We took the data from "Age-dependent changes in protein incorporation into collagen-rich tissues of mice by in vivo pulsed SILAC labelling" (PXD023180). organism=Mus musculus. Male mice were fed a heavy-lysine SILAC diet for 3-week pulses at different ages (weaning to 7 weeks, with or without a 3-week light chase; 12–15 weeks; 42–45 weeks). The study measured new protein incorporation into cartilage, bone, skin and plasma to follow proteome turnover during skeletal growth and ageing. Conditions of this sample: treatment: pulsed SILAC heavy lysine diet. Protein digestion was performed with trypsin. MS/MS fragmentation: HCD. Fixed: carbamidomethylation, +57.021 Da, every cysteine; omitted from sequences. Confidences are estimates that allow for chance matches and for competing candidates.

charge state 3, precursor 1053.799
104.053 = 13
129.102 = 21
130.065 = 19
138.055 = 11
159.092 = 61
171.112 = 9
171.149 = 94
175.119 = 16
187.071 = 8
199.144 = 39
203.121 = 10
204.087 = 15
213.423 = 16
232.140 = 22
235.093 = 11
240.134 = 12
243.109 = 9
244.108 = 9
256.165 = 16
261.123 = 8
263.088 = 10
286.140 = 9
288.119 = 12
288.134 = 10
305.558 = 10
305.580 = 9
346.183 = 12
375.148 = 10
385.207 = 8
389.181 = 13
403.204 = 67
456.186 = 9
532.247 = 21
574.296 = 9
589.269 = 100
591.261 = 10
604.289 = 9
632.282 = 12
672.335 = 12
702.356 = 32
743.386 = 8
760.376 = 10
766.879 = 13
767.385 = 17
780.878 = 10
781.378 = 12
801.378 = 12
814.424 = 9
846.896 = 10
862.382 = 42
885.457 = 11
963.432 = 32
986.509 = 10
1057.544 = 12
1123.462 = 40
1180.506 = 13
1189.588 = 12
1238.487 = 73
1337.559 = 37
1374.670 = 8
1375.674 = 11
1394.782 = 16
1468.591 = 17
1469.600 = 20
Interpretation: VVGETWEKPYQGWMMVDCTCLGEGNGR - 0.99
Chemical formula: C135H203N37O43S4
Source protein: Fibronectin (Fn1, P11276)
Position in protein: 197-223
Observed mass: 3158.375 Da
Cleavage: one end was not made by the enzyme
Order not shown by the fragments: T5-W6, K8-Y10, Q11-G12
Explained peaks:
104.05	imm. M
159.09	imm. W
171.11	LG internal
171.15	a_2
175.12	y_1
187.07	GE internal
199.14	b_2
232.14	y_2
235.09	MM-CO internal
244.11	GW internal
256.17	b_3
261.12	PY internal
263.09	MM internal
286.14	VGE internal
288.12	GET internal
288.13	TW internal
346.18	y_3
375.15	GWM internal
385.21	b_4
389.18	PYQ internal
403.20	y_4
532.25	y_5
589.27	y_6
632.28	PYQGW internal
672.34	b_6
702.36	y_7
780.88	b_13++
781.38	b_13++ isotope
801.38	b_7
862.38	y_8
963.43	y_9
1123.46	y_10
1189.59	b_10
1238.49	y_11
1337.56	y_12
1374.67	b_12
1375.67	b_12 isotope
1468.59	y_13
1469.60	y_13 isotope